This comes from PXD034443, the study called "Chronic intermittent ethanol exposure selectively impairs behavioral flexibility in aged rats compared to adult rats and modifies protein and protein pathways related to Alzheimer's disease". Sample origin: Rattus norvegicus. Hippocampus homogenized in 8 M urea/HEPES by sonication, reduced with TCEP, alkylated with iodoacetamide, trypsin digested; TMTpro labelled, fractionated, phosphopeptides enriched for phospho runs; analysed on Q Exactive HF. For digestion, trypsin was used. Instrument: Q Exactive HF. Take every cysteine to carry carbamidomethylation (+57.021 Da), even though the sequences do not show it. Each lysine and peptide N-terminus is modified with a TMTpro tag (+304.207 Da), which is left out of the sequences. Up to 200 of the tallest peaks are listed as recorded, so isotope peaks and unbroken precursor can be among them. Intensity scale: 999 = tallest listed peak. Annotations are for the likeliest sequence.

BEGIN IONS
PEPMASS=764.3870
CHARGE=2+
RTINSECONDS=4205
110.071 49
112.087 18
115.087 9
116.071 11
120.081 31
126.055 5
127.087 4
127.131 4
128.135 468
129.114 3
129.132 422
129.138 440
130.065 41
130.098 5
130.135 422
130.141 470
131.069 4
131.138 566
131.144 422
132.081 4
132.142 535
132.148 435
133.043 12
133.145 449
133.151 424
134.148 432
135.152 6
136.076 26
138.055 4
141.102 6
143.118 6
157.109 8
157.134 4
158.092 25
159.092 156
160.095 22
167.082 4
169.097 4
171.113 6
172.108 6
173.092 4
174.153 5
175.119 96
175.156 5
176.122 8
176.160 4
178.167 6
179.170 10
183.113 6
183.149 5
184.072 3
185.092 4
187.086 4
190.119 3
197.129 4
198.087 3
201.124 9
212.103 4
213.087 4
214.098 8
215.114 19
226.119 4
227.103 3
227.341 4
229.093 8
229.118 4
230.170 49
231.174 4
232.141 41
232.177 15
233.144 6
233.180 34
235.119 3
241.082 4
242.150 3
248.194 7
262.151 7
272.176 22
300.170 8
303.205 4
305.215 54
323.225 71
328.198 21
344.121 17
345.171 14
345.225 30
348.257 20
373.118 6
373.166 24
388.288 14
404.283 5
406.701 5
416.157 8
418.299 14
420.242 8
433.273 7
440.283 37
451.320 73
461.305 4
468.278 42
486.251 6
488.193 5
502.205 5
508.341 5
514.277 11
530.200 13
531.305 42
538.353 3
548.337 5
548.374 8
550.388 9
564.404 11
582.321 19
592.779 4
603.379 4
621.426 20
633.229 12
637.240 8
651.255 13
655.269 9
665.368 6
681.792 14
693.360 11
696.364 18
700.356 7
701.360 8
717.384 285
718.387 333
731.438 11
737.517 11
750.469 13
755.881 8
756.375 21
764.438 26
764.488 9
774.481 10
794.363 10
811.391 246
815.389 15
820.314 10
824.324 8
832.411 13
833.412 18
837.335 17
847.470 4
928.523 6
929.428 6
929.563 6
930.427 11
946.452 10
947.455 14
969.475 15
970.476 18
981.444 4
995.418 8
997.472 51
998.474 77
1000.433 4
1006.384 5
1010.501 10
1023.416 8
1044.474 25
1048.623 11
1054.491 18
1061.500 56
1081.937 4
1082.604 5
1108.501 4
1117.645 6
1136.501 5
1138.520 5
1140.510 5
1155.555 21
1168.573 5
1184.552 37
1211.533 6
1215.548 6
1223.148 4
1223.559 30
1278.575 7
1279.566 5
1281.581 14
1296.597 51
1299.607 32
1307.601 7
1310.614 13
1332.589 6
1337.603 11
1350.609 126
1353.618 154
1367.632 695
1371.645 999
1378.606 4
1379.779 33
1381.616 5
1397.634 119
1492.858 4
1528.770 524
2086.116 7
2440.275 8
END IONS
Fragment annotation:
112.09	imm(R-NH3)
127.13	reporter
128.14	reporter
129.11	imm(R)
129.13	reporter
129.14	reporter
130.14	reporter
130.14	reporter
131.14	reporter
131.14	reporter
132.14	reporter
132.15	reporter
133.15	reporter
133.15	reporter
134.15	reporter
135.15	reporter
136.08	imm(Y)
157.11	y1-H2O
158.09	y1-NH3
159.09	imm(W)
160.10	imm(W) isotope
175.12	y1
176.12	y1 isotope
215.11	y2-NH3
232.14	y2
233.14	y2 isotope
305.22	intact tag
328.20	y3-NH3
344.12	internal NND
345.23	y3
416.16	internal NDW
440.28	a1
468.28	b1
486.25	internal WWI
488.19	internal DWW
514.28	y4-NH3
530.20	internal NNDW
531.31	y4
582.32	b2
696.36	b3
700.36	y5-NH3
717.38	y5
755.88	precursor-NH3++
794.36	b4-NH3
811.39	b4
815.39	y6-NH3
832.41	y6
929.43	y7-NH3
946.45	y7
969.48	a5
970.48	a5 isotope
997.47	b5
Possible sequences:
#1 YNNDWWIGR 0.99
Mods: only the fixed ones | Mass error: +0.2 ppm | Bond coverage: 8 of 8 | Precursor neutral mass: 1526.759 Da